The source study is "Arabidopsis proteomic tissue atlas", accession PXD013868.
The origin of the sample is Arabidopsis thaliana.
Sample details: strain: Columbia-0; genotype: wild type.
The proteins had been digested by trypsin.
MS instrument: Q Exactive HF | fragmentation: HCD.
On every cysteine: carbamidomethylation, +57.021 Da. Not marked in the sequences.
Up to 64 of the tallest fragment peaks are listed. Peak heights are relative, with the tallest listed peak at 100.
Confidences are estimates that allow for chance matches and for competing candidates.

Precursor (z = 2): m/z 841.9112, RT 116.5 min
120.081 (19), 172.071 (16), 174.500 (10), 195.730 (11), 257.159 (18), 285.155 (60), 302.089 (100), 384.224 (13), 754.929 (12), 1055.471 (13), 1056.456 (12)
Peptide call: GNIVMLGVDDLDM[Oxidation]FK (90%)
Modifications: oxidation on M13
Calculated monoisotopic mass: 1681.8055 Da
Intensity explained: 49%
Cleavages seen: 4 of 14
Neutral mass: 1681.808 Da
Stretches of unproven order: G1-N2, M5-L6, G7-K15
Annotated peaks:
120.081 19 imm F
172.071 16 b2
174.500 10 none
195.730 11 none
257.159 18 a3
285.155 60 b3
302.089 100 none
384.224 13 b4
754.929 12 none
1055.471 13 y9
1056.456 12 none